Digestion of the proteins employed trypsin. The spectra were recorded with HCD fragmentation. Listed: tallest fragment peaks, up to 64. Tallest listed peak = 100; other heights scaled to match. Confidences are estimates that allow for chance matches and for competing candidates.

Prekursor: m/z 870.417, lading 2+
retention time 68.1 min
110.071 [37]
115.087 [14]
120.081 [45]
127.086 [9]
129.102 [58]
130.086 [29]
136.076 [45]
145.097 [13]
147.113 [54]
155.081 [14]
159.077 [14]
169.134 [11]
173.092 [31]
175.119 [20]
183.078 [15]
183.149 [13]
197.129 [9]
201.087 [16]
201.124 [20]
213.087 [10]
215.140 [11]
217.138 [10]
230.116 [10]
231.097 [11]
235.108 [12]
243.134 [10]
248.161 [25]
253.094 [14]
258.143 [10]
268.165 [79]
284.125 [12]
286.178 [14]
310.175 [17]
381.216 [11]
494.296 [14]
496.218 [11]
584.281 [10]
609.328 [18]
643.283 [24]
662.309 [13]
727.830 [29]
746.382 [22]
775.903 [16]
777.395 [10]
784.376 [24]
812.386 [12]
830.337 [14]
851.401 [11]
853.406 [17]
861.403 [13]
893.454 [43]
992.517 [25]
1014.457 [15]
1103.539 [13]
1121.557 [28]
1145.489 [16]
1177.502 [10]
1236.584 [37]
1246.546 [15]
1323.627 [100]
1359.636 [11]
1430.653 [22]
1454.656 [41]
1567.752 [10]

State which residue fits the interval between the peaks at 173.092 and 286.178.
They sit 113.086 apart, and that matches leucine or isoleucine (L/I) (residue mass 113.084).

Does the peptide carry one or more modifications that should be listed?
None.

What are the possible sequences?
ATLMSDEVFHDIAYK (confidence 99%)

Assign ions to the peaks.
110.071 [H immonium], 120.081 [F immonium], 129.102 [y1-H2O], 130.086 [y1-NH3], 136.076 [Y immonium], 145.097 [a2], 147.113 [y1], 155.081 [b2-H2O], 173.092 [b2], 197.129 [internal TL-H2O], 215.140 [internal TL], 235.108 [internal AY], 253.094 [internal HD], 268.165 [b3-H2O], 286.178 [b3], 310.175 [y2], 381.216 [y3], 494.296 [y4], 609.328 [y5], 662.309 [y11²⁺], 727.830 [y12²⁺], 746.382 [y6], 784.376 [y13²⁺], 861.403 [parent-H2O²⁺], 893.454 [y7], 992.517 [y8], 1103.539 [y9-H2O], 1121.557 [y9], 1236.584 [y10], 1246.546 [b11], 1323.627 [y11], 1359.636 [b12], 1430.653 [b13], 1454.656 [y12], 1567.752 [y13]

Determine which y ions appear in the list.
y1, y2, y3, y4, y5, y6, y7, y8, y9, y10, y11, y12 and y13.

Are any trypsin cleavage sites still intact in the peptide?
There are none.

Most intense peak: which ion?
That peak, m/z 1323.627, is y11: the last 11 residues (SDEVFHDIAYK), charge 1+.

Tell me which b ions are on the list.
b2, b3, b11, b12 and b13.